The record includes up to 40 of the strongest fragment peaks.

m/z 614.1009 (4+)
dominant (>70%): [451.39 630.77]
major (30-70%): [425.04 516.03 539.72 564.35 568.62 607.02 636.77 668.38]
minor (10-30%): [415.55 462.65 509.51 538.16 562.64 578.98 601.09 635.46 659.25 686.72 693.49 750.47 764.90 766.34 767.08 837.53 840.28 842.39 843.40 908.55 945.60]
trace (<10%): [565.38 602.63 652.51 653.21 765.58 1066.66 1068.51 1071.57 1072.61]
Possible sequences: {"(+304.21)-DK(+304.21)PWHIC(+57.02)ASDAIK(+304.21)": "99%"}
Modified residues: a TMTpro tag on the N-terminus, a TMTpro tag on K2, carbamidomethylation on C7 and a TMTpro tag on K13; Precursor mass error: +1.1 ppm; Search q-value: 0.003; Protein match: ADP-ribosylation factor-like protein 6 (Arl6, O88848); Residues: 154-166; Protein's organism: Mus musculus; Stretches of unproven order: D1-H5
Fragment matches: 451.39 = y1 | 564.35 = y2 | 635.46 = y3 | 750.47 = y4 | 837.53 = y5 | 908.55 = y6 | 1068.51 = y7 | 636.77 = b5 2+ | 693.49 = b6 2+ | 516.03 = b7 3+ | 539.72 = b8 3+ | 607.02 = b10 3+ | 945.60 = b11 2+ | 630.77 = b11 3+ | 668.38 = b12 3+ | 568.62 = b4 2+ or b9 3+ | 565.38 = y2 M+1

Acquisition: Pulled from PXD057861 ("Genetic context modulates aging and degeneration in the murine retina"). The sample was sourced from Mus musculus. Sample conditions: material: retina; mixed conditions: nine mouse strains at 4, 12 and 18 months, both sexes, plus pooled carrier channel. Cleaved with trypsin. Recorded with CID fragmentation (instrument: Orbitrap Eclipse). The fragment scans are low resolution (about ±0.5 m/z).